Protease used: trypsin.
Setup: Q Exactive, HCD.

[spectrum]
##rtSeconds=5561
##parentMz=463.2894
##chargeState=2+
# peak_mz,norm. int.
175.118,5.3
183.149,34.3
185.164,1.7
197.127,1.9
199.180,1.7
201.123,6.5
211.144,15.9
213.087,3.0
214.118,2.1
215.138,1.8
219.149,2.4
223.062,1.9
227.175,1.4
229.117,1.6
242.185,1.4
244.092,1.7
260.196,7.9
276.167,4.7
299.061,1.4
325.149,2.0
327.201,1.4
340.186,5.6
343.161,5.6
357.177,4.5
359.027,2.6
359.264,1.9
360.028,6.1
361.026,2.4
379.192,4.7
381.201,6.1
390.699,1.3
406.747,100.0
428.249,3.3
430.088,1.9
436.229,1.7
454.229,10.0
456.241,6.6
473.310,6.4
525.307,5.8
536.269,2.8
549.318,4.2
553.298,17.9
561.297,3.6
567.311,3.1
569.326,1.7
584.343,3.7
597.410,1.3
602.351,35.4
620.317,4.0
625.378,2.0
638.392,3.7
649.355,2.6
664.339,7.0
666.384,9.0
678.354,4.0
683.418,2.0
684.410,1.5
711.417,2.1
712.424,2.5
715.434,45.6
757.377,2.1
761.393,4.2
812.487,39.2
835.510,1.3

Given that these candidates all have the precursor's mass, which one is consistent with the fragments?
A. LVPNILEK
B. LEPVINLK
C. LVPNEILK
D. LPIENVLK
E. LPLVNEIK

Candidate D. Matching the b and y ions to the spectrum gives 2 for A, 5 for B, 5 for C, 10 for D and 7 for E.

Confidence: high
Peak identities: 260.196 is y2, 359.264 is y3, 473.310 is y4, 602.351 is y5, 715.434 is y6, 812.487 is y7, 406.747 is y7^2, 211.144 is b2, 567.311 is b5, 666.384 is b6, 242.185 is y2-H2O, 584.343 is y5-H2O, 649.355 is b6-NH3, 183.149 is a2, 214.118 is internal NV, 244.092 is internal EN, 325.149 is internal ENV-H2O, 327.201 is internal NVL, 340.186 is internal PIE, 343.161 is internal ENV, 357.177 is internal IEN, 454.229 is internal PIEN, 553.298 is internal PIENV